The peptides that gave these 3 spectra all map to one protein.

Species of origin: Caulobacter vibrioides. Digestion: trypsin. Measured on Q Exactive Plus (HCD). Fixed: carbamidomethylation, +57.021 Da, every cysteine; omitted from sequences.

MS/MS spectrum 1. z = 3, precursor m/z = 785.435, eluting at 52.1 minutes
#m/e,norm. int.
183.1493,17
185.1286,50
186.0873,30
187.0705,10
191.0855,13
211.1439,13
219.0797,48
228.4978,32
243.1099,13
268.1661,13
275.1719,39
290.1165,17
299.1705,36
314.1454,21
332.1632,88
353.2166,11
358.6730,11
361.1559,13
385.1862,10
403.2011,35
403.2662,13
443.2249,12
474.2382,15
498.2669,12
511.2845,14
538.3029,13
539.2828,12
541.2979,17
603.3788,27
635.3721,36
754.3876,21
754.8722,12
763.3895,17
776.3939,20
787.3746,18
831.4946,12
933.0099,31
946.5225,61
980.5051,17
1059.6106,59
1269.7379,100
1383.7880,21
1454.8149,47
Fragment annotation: 275.1719 is y3; 403.2662 is y4; 603.3788 is y6; 831.4946 is y8; 946.5225 is y9; 1059.6106 is y10; 1269.7379 is y12; 635.3721 is y12^2+; 1383.7880 is y13; 1454.8149 is y14; 185.1286 is b2; 332.1632 is b3; 403.2011 is b4; 474.2382 is b5; 787.3746 is b8; 268.1661 is b3-CH4SO; 385.1862 is b4-H2O; 183.1493 is internal PL-CO; 186.0873 is internal NA; 191.0855 is internal M(ox)A-CO; 211.1439 is internal PL; 219.0797 is internal M(ox)A; 243.1099 is internal QN; 290.1165 is internal M(ox)AA; 299.1705 is internal NAI; 314.1454 is internal AQN
Interpretation: ALM(ox)AAQNAIANPLLDEVSLKGAK [90%]

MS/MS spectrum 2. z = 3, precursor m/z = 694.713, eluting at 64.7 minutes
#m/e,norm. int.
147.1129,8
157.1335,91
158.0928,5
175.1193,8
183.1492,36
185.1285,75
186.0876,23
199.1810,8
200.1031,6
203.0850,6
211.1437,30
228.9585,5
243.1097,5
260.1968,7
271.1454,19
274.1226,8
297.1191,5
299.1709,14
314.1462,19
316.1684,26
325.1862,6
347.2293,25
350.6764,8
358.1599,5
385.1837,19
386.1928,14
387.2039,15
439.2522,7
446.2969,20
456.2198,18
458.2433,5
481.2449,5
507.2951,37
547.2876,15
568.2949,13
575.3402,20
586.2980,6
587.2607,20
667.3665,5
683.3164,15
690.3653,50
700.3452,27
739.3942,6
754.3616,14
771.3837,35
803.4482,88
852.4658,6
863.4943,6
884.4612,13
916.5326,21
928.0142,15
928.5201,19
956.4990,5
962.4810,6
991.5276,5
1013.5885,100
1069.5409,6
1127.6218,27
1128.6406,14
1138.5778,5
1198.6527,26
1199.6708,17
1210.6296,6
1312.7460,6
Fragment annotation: 147.1129 is y1; 260.1968 is y2; 347.2293 is y3; 446.2969 is y4; 575.3402 is y5; 690.3653 is y6; 803.4482 is y7; 916.5326 is y8; 1013.5885 is y9; 507.2951 is y9^2+; 1127.6218 is y10; 1198.6527 is y11; 185.1285 is b2; 316.1684 is b3; 387.2039 is b4; 458.2433 is b5; 586.2980 is b6; 700.3452 is b7; 771.3837 is b8; 884.4612 is b9; 1069.5409 is b11; 568.2949 is b6-H2O; 683.3164 is b7-NH3; 754.3616 is b8-NH3; 157.1335 is a2; 158.0928 is internal NA-CO; 183.1492 is internal PL-CO; 186.0876 is internal NA; 200.1031 is internal AQ; 203.0850 is internal MA; 211.1437 is internal PL; 243.1097 is internal QN; 274.1226 is internal MAA; 299.1709 is internal NAI; 314.1462 is internal AQN; 325.1862 is internal NPL; 358.1599 is internal LDE; 385.1837 is internal AAQN; 439.2522 is internal PLLD; 667.3665 is internal PLLDEV
Interpretation: ALMAAQNAIANPLLDEVSLK [99%]

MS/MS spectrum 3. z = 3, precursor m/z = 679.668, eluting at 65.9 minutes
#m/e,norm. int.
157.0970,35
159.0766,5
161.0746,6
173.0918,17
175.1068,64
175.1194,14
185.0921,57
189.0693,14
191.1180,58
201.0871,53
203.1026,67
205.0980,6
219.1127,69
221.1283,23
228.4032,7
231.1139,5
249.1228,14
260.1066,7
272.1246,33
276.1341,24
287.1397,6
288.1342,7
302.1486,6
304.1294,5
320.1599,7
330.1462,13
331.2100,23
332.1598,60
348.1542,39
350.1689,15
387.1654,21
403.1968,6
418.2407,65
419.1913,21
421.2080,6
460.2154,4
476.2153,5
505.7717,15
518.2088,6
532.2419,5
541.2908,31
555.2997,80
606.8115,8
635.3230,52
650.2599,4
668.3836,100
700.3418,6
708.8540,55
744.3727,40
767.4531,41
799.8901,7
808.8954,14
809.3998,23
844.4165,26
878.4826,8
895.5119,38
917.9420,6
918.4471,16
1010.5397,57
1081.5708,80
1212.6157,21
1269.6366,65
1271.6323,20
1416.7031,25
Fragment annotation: 175.1194 is y1; 331.2100 is y3; 418.2407 is y4; 555.2997 is y5; 668.3836 is y6; 767.4531 is y7; 895.5119 is y8; 1010.5397 is y9; 505.7717 is y9^2+; 1081.5708 is y10; 541.2908 is y10^2+; 1212.6157 is y11; 606.8115 is y11^2+; 1269.6366 is y12; 635.3230 is y12^2+; 1416.7031 is y13; 708.8540 is y13^2+; 744.3727 is y14^2+; 808.8954 is y15^2+; 844.4165 is y16^2+; 917.9420 is y17^2+; 203.1026 is b2; 350.1689 is b3; 421.2080 is b4; 878.4826 is y8-NH3; 700.3418 is y13-NH3^2+; 799.8901 is y15-H2O^2+; 185.0921 is b2-H2O; 332.1598 is b3-H2O; 403.1968 is b4-H2O; 532.2419 is b5-H2O; 175.1068 is a2; 157.0970 is internal GV; 161.0746 is internal GM-CO; 173.0918 is internal AE-CO; 189.0693 is internal GM; 191.1180 is internal FA-CO; 201.0871 is internal AE; 205.0980 is internal FG; 219.1127 is internal FA; 221.1283 is internal TF-CO; 231.1139 is internal TF-H2O; 249.1228 is internal TF; 260.1066 is internal GMA; 272.1246 is internal AEA; 276.1341 is internal AFG; 302.1486 is internal TFA-H2O; 320.1599 is internal TFA; 330.1462 is internal FAE-H2O; 348.1542 is internal FAE; 419.1913 is internal FAEA; 809.3998 is y15^2+ M+1
Interpretation: TTFAEAFGMADQVLHSGVR [99%]

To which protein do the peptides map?
Cell division protein FtsZ (ftsZ, B8H080).

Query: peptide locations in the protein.
TTFAEAFGMADQVLHSGVR (180-198), ALMAAQNAIANPLLDEVSLK (240-259), ALMAAQNAIANPLLDEVSLKGAK (240-262).

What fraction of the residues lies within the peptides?
Coverage 8% (42/508 residues).